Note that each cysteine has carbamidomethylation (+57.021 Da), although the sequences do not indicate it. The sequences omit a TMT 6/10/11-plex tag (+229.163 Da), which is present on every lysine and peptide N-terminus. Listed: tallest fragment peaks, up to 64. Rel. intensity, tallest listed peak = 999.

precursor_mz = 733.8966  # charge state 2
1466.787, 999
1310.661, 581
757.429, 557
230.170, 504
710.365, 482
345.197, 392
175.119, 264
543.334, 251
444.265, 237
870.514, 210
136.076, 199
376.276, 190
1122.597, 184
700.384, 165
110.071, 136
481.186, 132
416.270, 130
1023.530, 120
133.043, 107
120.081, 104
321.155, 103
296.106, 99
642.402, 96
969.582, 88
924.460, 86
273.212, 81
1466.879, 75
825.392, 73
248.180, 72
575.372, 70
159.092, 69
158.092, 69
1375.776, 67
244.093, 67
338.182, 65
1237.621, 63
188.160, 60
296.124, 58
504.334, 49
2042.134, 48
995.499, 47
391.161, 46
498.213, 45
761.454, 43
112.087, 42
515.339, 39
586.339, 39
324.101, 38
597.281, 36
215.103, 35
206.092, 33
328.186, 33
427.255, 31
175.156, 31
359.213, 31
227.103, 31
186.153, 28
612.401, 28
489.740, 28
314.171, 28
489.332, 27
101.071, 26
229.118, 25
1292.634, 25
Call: DVVVDLVCYR
ID confidence: 0.99
Modified residues: only the fixed ones | Monoisotopic mass: 1465.7802 Da | Bond coverage: 9 of 9 | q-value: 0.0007 | Measured neutral mass: 1465.779 Da | Residues the ladder does not order: none
Explained peaks: 112.09 is imm R-NH3; 133.04 is imm C(cam); 136.08 is imm Y; 158.09 is y1-NH3; 175.12 is y1; 215.10 is internal VD; 229.12 is internal DL; 230.17 is whole tag; 296.11 is internal CY-CO; 314.17 is internal VVD; 321.16 is y2-NH3; 324.10 is internal CY; 328.19 is internal VDL; 338.18 is y2; 345.20 is b1; 416.27 is a2; 427.26 is internal VVDL; 444.27 is b2; 481.19 is y3-NH3; 498.21 is y3; 515.34 is a3; 543.33 is b3; 597.28 is y4; 642.40 is b4; 710.37 is y5; 757.43 is b5; 825.39 is y6; 870.51 is b6; 924.46 is y7; 969.58 is b7; 1023.53 is y8; 1122.60 is y9; 1466.79 is parent

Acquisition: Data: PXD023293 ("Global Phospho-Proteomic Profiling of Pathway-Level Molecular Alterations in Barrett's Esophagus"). In terms of species, the sample is from Homo sapiens. Experimental condition: material: esophageal biopsy; multiplexed: Barrett's esophagus, paired adjacent normal and non-Barrett's control biopsies. Digestion was done with trypsin. The instrument was Q Exactive HF-X. Processing: isotope clusters collapsed and converted to charge 1; other peaks left as measured.